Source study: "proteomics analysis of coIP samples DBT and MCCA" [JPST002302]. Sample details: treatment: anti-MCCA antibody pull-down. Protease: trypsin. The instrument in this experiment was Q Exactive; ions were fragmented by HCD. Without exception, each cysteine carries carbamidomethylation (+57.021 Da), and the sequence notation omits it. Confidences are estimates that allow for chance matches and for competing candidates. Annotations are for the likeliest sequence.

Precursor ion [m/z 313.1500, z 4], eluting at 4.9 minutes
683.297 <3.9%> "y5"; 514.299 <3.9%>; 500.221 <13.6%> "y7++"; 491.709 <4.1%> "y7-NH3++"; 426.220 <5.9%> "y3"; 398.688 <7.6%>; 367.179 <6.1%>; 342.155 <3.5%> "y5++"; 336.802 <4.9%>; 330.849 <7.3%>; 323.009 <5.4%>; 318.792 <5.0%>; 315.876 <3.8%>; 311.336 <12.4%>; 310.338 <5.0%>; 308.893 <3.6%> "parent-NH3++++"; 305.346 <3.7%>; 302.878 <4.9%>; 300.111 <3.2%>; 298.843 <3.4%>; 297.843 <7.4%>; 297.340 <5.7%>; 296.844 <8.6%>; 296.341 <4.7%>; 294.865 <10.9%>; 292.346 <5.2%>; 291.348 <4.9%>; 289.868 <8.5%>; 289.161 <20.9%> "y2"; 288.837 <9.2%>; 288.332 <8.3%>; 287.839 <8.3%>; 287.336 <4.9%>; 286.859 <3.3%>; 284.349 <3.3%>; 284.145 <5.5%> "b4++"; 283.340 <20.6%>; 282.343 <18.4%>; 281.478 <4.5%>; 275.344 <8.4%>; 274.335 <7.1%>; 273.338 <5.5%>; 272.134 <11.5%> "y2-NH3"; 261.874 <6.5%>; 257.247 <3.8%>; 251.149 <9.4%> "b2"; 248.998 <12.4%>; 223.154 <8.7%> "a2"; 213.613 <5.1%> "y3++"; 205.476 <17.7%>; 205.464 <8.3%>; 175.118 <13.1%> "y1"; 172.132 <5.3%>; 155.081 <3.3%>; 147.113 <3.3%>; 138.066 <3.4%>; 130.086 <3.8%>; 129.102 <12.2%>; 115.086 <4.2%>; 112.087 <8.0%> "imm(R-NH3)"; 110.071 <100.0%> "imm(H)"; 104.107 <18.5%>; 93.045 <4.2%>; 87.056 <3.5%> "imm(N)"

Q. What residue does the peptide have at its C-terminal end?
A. It is arginine (R).

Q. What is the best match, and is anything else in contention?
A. HLCRPCHNR
Estimated confidence: confident

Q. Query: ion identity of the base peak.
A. The peak at m/z 110.071 is the ion imm(H), which here means the immonium ion of histidine.

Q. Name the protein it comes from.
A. LIM and senescent cell antigen-like-containing domain protein 1 (Lims1, Q99JW4), residues 116 to 124; it is shared, with other genes numbering 1.

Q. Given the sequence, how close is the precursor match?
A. The calculated value is m/z 313.1502, and the resulting error is -0.6 ppm.

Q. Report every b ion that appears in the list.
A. b2 and b4.